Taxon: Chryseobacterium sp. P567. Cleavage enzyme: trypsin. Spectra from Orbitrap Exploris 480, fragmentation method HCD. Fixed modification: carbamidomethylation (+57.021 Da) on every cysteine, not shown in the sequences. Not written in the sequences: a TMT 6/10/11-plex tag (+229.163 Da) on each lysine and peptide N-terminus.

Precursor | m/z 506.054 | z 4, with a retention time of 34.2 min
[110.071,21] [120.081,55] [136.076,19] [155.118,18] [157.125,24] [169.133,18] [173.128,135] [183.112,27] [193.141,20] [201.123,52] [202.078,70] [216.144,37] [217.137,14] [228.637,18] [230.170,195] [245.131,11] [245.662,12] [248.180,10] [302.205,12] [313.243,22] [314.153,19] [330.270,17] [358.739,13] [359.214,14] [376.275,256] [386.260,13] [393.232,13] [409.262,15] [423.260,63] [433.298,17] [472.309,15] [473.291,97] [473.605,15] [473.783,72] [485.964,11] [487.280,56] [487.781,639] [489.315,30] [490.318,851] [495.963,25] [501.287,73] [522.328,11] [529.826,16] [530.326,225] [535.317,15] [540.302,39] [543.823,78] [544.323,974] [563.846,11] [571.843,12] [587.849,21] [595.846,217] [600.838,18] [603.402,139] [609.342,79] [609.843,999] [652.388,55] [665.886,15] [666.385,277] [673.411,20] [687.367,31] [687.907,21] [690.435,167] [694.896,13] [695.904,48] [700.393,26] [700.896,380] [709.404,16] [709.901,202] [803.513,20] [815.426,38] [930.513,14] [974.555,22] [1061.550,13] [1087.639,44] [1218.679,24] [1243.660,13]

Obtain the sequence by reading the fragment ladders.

At charge 4+, a precursor m/z of 506.054 gives a neutral mass of 2020.187 Da.

y ions, from the C-terminus, starting at water plus a proton (19.018):
y1 376.275: +357.257 = K(+229.16)
y2 490.318: +114.043 = N
y3 603.402: +113.084 = L/I
y4 690.435: +87.033 = S
y5 803.513: +113.078 = L/I
Beyond the last y ion, up to the whole peptide (MH+): 1217.68 = a stretch that the mass alone does not identify

b series, reading in from the N-terminus, initial value a proton (1.007):
b1 359.214: +358.207 = E with the terminal +229.16
b? 974.555: +615.341 = a stretch that the mass alone does not identify
b? 1087.639: +113.084 = L/I
b? 1218.679: +131.040 = M

These singly charged ions give only part of the sequence: E{615.341}LMLSLNK. Any L could be I.

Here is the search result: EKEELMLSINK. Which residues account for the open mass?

615.341: K[TMT6plex]EE, 615.343 by calculation
Its calculated mass is 2020.185 Da, and the precursor gives 2020.187.

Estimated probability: 99%
Assigned peaks: 609.843 (b6++), 544.323 (b5++), 490.318 (y2+), 487.781 (b4++), 700.896 (b8-H2O++), 666.385 (b7++), 376.275 (y1+), 709.901 (b8++), 230.170 (intact tag), 690.435 (y4+), 603.402 (y3+), 173.128 (int(LS-CO)), 473.291 (y2-NH3+), 423.260 (b3++), 201.123 (int(LS)), 1087.639 (b5+), 183.112 (int(LS-H2O)), 1218.679 (b6+), 974.555 (b4+), 803.513 (y5+), 673.411 (y4-NH3+), 600.838 (b6-H2O++), 472.309 (y2-H2O+), 535.317 (b5-H2O++), 217.137 (int(LM-CO)), 359.214 (b1+), 358.739 (b2++), 245.662 (y2++), 302.205 (y3++), 245.131 (int(LM))